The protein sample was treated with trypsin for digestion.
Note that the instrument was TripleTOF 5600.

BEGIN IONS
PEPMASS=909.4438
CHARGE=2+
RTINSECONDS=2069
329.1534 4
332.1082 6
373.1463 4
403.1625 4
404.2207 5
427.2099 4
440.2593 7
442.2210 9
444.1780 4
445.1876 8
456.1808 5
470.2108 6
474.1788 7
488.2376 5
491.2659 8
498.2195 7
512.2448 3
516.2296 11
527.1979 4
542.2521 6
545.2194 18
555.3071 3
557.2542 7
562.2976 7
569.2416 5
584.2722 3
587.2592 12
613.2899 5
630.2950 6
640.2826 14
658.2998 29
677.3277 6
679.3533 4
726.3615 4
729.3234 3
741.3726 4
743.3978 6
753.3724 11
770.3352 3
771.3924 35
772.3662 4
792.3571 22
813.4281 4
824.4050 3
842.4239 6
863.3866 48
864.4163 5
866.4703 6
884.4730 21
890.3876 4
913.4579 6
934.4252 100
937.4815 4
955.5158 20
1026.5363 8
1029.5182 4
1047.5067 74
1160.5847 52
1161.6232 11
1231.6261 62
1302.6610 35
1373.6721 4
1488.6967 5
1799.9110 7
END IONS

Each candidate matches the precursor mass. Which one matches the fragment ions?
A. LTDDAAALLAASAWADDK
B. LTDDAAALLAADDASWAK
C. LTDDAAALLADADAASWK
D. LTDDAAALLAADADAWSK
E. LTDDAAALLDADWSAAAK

Candidate B.

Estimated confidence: high, 99%
Fragment annotation: [(404.22, "y3"), (491.27, "y4"), (562.30, "y5"), (677.33, "y6"), (792.36, "y7"), (863.39, "y8"), (934.43, "y9"), (1047.51, "y10"), (1160.58, "y11"), (1231.63, "y12"), (1302.66, "y13"), (1373.67, "y14"), (1488.70, "y15"), (445.19, "b4"), (516.23, "b5"), (587.26, "b6"), (658.30, "b7"), (771.39, "b8"), (884.47, "b9"), (955.52, "b10"), (1026.54, "b11"), (1029.52, "y10-H2O"), (498.22, "b5-H2O"), (569.24, "b6-H2O"), (640.28, "b7-H2O"), (753.37, "b8-H2O"), (866.47, "b9-H2O"), (937.48, "b10-H2O"), (488.24, "a5"), (743.40, "a8"), (332.11, "int TDD")]